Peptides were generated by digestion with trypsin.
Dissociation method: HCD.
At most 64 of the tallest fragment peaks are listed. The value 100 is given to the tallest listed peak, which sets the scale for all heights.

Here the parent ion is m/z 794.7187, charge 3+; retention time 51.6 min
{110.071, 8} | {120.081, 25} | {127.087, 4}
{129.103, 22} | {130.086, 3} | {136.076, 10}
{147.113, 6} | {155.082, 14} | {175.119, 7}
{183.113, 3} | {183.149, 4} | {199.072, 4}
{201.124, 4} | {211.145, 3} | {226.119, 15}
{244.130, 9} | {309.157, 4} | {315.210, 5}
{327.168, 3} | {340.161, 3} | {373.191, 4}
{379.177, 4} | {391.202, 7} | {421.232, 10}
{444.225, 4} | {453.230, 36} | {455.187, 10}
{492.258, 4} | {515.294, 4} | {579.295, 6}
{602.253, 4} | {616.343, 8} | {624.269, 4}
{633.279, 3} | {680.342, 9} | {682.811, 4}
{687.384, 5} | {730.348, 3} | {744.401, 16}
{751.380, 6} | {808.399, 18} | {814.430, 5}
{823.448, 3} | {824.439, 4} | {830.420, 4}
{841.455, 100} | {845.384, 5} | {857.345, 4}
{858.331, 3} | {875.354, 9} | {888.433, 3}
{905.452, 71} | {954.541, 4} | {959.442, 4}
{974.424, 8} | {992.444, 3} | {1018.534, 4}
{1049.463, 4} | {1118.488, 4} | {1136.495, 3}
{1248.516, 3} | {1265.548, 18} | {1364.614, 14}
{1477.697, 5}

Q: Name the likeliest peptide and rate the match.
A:
1. DKFPGANDFGSEVIPGATSLGM(+15.99)R (confidence 99%)

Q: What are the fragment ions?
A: 175.12 (y1+ +R), 379.18 (y3+ +GM(+15.99)), 492.26 (y4+ +L), 579.30 (y5+ +S), 680.34 (y6+ +T), 751.38 (y7+ +A), 808.40 (y8+ +G), 905.45 (y9+ +P), 453.23 (y9++), 1018.53 (y10+ +I), 244.13 (b2+ +DK), 391.20 (b3+ +F), 730.35 (b7+), 845.38 (b8+ +D), 992.44 (b9+ +F), 1049.46 (b10+ +G), 1136.50 (b11+ +S), 1265.55 (b12+ +E), 633.28 (b12++), 1364.61 (b13+ +V), 682.81 (b13++), 1477.70 (b14+ +I), 515.29 (y5-CH4SO+), 616.34 (y6-CH4SO+), 687.38 (y7-CH4SO+), 744.40 (y8-CH4SO+), 841.46 (y9-CH4SO+), 888.43 (y9-NH3+), 421.23 (y9-CH4SO++), 444.23 (y9-H2O++), 954.54 (y10-CH4SO+), 226.12 (b2-H2O+), 373.19 (b3-H2O+), 1118.49 (b11-H2O+), 1248.52 (b12-NH3+), 624.27 (b12-H2O++), 127.09 (int PG-CO), 155.08 (int PG), 183.11 (int SL-H2O), 183.15 (int IP-CO), 201.12 (int SL), 211.15 (int IP), 327.17 (int PGAT), 340.16 (int PGAN), 455.19 (int PGAND), 120.08 (imm(F))

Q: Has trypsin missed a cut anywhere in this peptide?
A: Total missed: 1 (after K2).

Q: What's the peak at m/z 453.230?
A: The annotation at m/z 453.230 is y9++, which stands for the last 9 residues (PGATSLGMR), charge 2+.

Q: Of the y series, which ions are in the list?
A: y1, y3, y4, y5, y6, y7, y8, y9 and y10.

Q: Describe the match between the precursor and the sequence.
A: Calculation gives m/z 794.7180, hence an error of +0.9 ppm.